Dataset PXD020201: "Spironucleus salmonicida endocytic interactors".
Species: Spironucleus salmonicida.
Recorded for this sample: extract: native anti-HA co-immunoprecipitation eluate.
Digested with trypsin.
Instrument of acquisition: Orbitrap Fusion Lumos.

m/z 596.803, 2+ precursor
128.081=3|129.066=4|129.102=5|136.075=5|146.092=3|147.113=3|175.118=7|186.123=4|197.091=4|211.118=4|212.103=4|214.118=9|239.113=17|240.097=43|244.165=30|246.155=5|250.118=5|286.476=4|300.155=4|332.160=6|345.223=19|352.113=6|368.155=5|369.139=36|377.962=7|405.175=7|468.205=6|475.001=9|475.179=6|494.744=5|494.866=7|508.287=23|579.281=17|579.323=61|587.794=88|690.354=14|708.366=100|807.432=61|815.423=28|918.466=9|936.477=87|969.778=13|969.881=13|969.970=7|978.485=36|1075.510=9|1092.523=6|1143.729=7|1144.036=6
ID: QQEVEAYVAR
Conf.: very strong, 99%
Modified residues: none
Formula: C51H81N15O18
Theoretical neutral mass: 1191.5884 Da
Intensity explained: 68%
Bond coverage: 8 of 9
Source protein: DUF4200 domain-containing protein (SS50377_16570, V6LG52)
Position in protein: 95-104
Species: Spironucleus salmonicida
Residues the ladder does not order: none
Assigned peaks: 136.075 immonium Y | 175.118 y1 | 239.113 b2-H2O | 240.097 b2-NH3 | 246.155 y2 | 300.155 int VEA | 345.223 y3 | 368.155 b3-H2O | 369.139 b3-NH3 | 468.205 b4-NH3 | 508.287 y4 | 579.323 y5 | 587.794 prec-H2O^2 | 690.354 y6-H2O | 708.366 y6 | 807.432 y7 | 918.466 y8-H2O | 936.477 y8